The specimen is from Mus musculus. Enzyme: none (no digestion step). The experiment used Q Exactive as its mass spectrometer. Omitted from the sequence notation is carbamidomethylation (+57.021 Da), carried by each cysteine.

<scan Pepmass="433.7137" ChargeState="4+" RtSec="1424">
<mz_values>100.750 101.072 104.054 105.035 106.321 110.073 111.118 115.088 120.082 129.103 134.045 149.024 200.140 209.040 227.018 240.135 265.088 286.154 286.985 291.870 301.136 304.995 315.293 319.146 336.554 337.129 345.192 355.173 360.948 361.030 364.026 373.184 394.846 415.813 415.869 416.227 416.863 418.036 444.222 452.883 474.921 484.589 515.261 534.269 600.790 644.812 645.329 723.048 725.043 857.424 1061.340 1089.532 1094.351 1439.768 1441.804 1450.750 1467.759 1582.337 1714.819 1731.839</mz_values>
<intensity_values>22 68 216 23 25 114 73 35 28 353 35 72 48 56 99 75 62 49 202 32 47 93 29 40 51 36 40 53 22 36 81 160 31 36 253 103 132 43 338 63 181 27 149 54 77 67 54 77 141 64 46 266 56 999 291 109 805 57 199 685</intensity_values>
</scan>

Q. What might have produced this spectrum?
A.
1. RESAAQKFQRQHMD (near certain, 99%)

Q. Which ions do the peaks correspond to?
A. a12 at 1439.77, b12 at 1467.76, p at 1731.84, b4 at 444.22, y8 at 1089.53, imm(M) at 104.05, b3 at 373.18, b5 at 515.26, imm(H) at 110.07, b12-NH3 at 1450.75, a4 at 416.23, y9-NH3++ at 600.79, imm(Q) at 101.07, y10++ at 644.81, y2 at 265.09, b3-H2O at 355.17, b2 at 286.15, a3 at 345.19, y1 at 134.05, imm(F) at 120.08

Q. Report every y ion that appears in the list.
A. y1, y2, y8 and y10.